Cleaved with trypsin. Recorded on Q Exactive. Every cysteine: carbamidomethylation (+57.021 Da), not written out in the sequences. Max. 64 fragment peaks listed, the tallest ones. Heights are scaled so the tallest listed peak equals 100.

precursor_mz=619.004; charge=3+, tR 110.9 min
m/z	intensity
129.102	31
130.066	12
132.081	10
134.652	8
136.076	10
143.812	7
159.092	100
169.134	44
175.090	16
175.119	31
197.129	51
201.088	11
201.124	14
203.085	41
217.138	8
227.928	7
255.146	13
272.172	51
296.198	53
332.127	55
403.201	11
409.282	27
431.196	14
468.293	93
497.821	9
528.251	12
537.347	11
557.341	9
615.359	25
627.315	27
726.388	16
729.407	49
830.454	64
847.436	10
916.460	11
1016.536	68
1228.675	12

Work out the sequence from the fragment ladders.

The precursor at m/z 619.004 with charge 3+ has a neutral mass of 1853.990 Da.

Series: y; read from: C-terminus; start: water plus a proton (19.018):
y1 175.119: +156.101 = R
y2 272.172: +97.053 = P
y4 468.293: +196.121 = a gap that fits P + V (order open)
y5 615.359: +147.066 = F
y6 729.407: +114.048 = N
y7 830.454: +101.047 = T
y8 1016.536: +186.082 = W
y10 1228.675: +212.139 = a gap that fits L/I + V (order open)
Last y ion to whole peptide (MH+): 626.32 = unidentified residues

From a start of one proton (1.007), the b ions read from the N-terminal end:
b2 203.085: +202.078 = a gap that fits A + M, or D + S, or T + T (order open)
b3 332.127: +129.042 = E
b4 431.196: +99.069 = V
b5 528.251: +97.055 = P
b6 627.315: +99.064 = V
b7 726.388: +99.073 = V

The complement of y 1016.536 lies 113.08 from b 726.388: L/I

So far the sequence reads [202.078]EVPVVLWTNF[196.121]PR, with masses in place of the unread parts. L = Leu or Ile.

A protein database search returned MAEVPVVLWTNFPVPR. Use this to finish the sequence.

202.078 = MA (calculated 202.078)
196.121 = PV (calculated 196.121)
Peptide mass: 1853.986 Da (calculated).

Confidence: high, 99%
Ion assignments: 159.092 (immonium W), 468.293 (y4), 1016.536 (y8), 830.454 (y7), 332.127 (b3), 296.198 (int. VPV), 197.129 (int. VP), 272.172 (y2), 729.407 (y6), 169.134 (int. VP-CO), 203.085 (b2), 175.119 (y1), 627.315 (b6), 409.282 (int. PVVL), 615.359 (y5), 175.090 (a2), 726.388 (b7), 431.196 (b4), 255.146 (y2-NH3), 528.251 (b5), 1228.675 (y10), 403.201 (a4), 201.088 (int. AE)